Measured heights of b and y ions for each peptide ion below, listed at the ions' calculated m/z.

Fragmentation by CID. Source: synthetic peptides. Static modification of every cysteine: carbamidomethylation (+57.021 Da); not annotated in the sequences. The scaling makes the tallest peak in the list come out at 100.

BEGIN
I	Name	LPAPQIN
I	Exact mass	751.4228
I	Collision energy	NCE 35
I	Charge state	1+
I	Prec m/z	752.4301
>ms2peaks
[471.256,100] <y4+>,
[620.377,64] <b6+>,
[639.346,25] <y6+>,
[507.293,24] <b5+>,
[542.293,22] <y5+>,
[282.181,2] <b3+>,
[379.234,2] <b4+>
END

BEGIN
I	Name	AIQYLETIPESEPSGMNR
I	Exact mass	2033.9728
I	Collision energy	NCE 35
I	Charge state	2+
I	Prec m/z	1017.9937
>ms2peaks
[1103.479,100] <y10+>,
[932.509,14] <b8+>,
[661.309,13] <y6+>,
[1216.563,7] <y11+>,
[819.425,6] <b7+>,
[1317.610,6] <y12+>,
[718.377,4] <b6+>,
[877.383,4] <y8+>,
[790.351,3] <y7+>,
[1374.679,3] <b12+>,
[1446.653,3] <y13+>,
[589.334,2] <b5+>,
[925.933,1] <y16++>
END

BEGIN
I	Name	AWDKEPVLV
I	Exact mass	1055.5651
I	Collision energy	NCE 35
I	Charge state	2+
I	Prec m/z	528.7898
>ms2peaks
[470.250,100] <b8++>,
[826.409,19] <b7+>,
[799.456,14] <y7+>,
[413.708,11] <b7++>,
[939.493,8] <b8+>,
[231.170,7] <y2+>,
[258.124,6] <b2+>,
[427.292,3] <y4+>,
[373.151,2] <b3+>,
[501.246,2] <b4+>,
[630.288,2] <b5+>,
[684.429,2] <y6+>,
[727.341,2] <b6+>,
[493.271,1] <y8++>,
[556.334,1] <y5+>
END